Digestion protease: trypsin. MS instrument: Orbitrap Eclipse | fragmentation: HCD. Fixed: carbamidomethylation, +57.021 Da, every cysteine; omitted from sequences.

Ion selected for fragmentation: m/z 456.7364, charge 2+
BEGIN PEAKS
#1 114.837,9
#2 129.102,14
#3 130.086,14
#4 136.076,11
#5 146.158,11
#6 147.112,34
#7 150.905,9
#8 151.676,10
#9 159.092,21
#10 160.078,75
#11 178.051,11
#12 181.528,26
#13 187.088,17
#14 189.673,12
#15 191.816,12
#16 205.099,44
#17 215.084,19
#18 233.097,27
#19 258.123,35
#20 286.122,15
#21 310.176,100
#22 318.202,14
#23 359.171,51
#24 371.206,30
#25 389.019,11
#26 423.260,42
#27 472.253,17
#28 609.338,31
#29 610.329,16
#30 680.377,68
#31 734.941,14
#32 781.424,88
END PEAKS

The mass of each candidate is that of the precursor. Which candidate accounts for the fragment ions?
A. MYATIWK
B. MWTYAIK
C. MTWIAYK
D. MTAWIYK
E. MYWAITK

Choose D, MTAWIYK.

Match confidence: confident, 99%
Labelled peaks: y1 at 147.112, y2 at 310.176, y3 at 423.260, y4 at 609.338, y5 at 680.377, y6 at 781.424, b2 at 233.097, y1-H2O at 129.102, y1-NH3 at 130.086, b2-H2O at 215.084, b3-H2O at 286.122, a2 at 205.099, internal AW at 258.123, internal TAW at 359.171, internal AWI at 371.206, internal TAWI at 472.253, immonium Y at 136.076, immonium W at 159.092